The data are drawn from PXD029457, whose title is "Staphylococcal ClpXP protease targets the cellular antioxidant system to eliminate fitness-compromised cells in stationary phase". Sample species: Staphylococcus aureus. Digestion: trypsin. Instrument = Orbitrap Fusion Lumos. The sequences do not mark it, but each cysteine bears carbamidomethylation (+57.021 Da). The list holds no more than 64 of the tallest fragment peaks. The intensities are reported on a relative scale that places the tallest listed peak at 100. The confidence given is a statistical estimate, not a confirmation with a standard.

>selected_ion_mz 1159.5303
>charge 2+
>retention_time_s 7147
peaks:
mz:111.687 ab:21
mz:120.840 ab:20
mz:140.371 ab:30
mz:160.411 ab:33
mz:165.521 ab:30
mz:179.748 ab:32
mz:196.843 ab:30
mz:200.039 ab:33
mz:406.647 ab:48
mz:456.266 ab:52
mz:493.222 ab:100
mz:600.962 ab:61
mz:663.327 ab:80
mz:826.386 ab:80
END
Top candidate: DNLEM(ox)FNDLDVAVYGISGDSK
Conf.: toss-up, 60%
Annotation:
y(5) 493.22
y(7) +GI 663.33
y(8) +Y 826.39